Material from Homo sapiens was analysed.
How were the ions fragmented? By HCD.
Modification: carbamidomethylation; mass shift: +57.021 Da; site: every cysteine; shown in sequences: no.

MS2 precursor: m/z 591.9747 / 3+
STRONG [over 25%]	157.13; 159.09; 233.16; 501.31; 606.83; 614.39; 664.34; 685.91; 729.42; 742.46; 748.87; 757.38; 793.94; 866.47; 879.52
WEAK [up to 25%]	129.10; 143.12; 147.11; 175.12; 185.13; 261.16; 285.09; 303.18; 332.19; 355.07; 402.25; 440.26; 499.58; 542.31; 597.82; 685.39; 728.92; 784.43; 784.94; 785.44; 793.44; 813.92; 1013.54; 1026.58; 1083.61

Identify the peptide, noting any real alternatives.
FLWDEGFHQLVVQR - 99%

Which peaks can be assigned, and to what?
ion	m/z
imm. W	159.09
y(1)	175.12
a(2)	233.16
b(2)	261.16
y(2)	303.18
y(3)	402.25
y(7)(2+)	440.26
y(4)	501.31
y(9)(2+)	542.31
y(10)-H2O(2+)	597.82
y(10)(2+)	606.83
y(5)	614.39
y(11)(2+)	664.34
y(6)	742.46
y(12)-NH3(2+)	748.87
y(12)(2+)	757.38
y(13)(2+)	813.92
y(7)	879.52
y(8)	1026.58
y(9)	1083.61

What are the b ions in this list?
b2.

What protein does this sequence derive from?
Mannosyl-oligosaccharide glucosidase (MOGS, Q13724), residues 448 to 461.